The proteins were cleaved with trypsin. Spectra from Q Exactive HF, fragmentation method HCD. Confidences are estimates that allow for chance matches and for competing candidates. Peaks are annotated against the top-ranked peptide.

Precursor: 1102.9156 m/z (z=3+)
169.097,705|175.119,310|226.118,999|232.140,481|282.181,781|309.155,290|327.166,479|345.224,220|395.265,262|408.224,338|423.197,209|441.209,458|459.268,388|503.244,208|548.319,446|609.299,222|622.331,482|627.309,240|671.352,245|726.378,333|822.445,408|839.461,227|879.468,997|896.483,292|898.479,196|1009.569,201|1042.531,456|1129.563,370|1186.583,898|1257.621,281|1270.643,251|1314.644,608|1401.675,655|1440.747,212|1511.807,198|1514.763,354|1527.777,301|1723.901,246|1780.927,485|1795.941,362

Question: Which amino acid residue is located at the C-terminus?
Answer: Arginine (R).

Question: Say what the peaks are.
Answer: 175.119 is y1, 232.140 is y2, 345.224 is y3, 459.268 is y4, 622.331 is y5, 822.445 is y7, 879.468 is y8, 1042.531 is y9, 1129.563 is y10, 1186.583 is y11, 1257.621 is y12, 1314.644 is y13, 1401.675 is y14, 1514.763 is y15, 1795.941 is y18, 896.483 is b9, 1009.569 is b10, 1511.807 is b15, 169.097 is int(PA), 226.118 is int(PQ), 282.181 is int(IPA), 395.265 is int(IPAI), 441.209 is int(PQSQ), 627.309 is int(PQSQSV)

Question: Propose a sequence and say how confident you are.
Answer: GIPQSQSVVLSSSQIPAILSGAGSYGSLYNLGR
How sure: very high, 99%
Alternatives: nothing close